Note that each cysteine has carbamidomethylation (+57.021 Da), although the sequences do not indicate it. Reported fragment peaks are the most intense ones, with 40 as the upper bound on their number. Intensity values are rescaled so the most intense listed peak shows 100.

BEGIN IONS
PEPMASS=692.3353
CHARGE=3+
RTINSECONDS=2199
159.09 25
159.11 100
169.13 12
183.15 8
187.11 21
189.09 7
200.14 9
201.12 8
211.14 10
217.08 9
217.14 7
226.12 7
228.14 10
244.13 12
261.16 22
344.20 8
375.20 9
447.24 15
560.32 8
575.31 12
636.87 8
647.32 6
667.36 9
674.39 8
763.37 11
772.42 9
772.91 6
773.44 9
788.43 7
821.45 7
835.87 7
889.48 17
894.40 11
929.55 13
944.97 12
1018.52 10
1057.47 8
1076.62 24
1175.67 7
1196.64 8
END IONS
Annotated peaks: 261.16: y2+ +NK, 447.24: y3+ +W, 560.32: y4+ +L, 788.43: y6+ +DL, 889.48: y7+ +T, 1018.52: y8+ +E, 244.13: b2+ +DK, 763.37: b7+, 894.40: b8+ +M, 1057.47: b9+ +Y, 226.12: b2-H2O+, 159.09: W immonium
Leading candidate: DKVFDSAMYETDLLWNK
Match probability: 0.99
Mods: none
Elemental formula: C94H139N21O30S
Monoisotopic mass: 2073.9717 Da
Precursor error: +5.9 ppm
Intensity explained: 30%
Cleavages seen: 9 of 16
Order not fixed by the main ion series: D1-K2, V3-A7, D12-L13, N16-K17

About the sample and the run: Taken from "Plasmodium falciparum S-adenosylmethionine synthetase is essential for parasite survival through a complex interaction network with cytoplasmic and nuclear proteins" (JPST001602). The sample: organism: Plasmodium falciparum; strain: NF54; extract: streptavidin pull-down of biotinylated proteins; method: nanoLC-MS/MS Orbitrap Exploris 480 DDA positive mode. The proteins underwent trypsin digestion. The data were collected using HCD fragmentation.